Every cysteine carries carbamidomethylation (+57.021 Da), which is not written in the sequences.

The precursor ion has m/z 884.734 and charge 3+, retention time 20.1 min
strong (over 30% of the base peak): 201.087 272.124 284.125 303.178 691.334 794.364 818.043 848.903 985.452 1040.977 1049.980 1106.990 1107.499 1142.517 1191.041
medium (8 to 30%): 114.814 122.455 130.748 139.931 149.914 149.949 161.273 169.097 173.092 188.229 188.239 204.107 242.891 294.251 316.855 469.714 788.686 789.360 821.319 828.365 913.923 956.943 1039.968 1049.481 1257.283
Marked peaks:
* 303.178 = y2
* 691.334 = y11++
* 848.903 = y14++
* 956.943 = y16++
* 985.452 = y17++
* 1106.990 = y19++
* 1142.517 = y20++
* 1191.041 = y21++
* 794.364 = y21+++
* 818.043 = y22+++
* 201.087 = b2
* 272.124 = b3
* 1049.481 = b20++
* 1040.977 = y18-NH3++
* 173.092 = a2
* 169.097 = internal-AP
* 284.125 = internal-PAD
* 1049.980 = b20++ 13C
* 1107.499 = y19++ 13C
Candidate: AEAPADQGSEVTDNQREEAVHDQR, probability 0.90
Modified residues: none
Backbone bonds with an ion: 10 of 23
Protein's organism: Homo sapiens
Neutral mass: 2651.180 Da

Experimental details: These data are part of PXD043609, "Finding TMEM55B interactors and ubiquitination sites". Species: Homo sapiens. Proteolytic enzyme: trypsin. Mass spectrometer: Orbitrap Fusion Lumos. Fragmentation method: HCD.